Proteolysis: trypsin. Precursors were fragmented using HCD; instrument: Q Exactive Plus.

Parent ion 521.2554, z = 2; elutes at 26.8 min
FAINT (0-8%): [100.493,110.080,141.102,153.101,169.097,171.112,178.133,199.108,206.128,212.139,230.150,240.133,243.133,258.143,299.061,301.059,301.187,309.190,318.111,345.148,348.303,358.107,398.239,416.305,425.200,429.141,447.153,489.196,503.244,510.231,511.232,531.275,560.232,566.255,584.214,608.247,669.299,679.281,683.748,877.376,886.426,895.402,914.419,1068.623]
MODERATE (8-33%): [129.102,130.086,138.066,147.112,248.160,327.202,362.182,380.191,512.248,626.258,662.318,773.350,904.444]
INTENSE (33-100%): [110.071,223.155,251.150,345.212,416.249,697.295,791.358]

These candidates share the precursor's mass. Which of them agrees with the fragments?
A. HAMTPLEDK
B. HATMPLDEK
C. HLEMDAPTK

The answer is C, HLEMDAPTK. Matched ions (b and y): 3 for A, 3 for B and 14 for C.

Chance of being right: 99%
Fragment ions: immonium H at 110.071, y1-H2O at 129.102, y1-NH3 at 130.086, internal AP-CO at 141.102, y1 at 147.112, internal AP at 169.097, internal PT-CO at 171.112, internal PT at 199.108, a2 at 223.155, y2-H2O at 230.150, internal LE at 243.133, y2 at 248.160, b2 at 251.150, internal MDA at 318.111, y3-H2O at 327.202, y3 at 345.212, b3-H2O at 362.182, b3 at 380.191, y4-H2O at 398.239, y4 at 416.249, internal EMDA at 447.153, b4 at 511.232, p-H2O++ at 512.248, y5 at 531.275, b5-H2O at 608.247, b5 at 626.258, y6 at 662.318, a6 at 669.299, b6-H2O at 679.281, b6 at 697.295, y7-H2O at 773.350, y7 at 791.358, y8-H2O at 886.426, b8 at 895.402, y8 at 904.444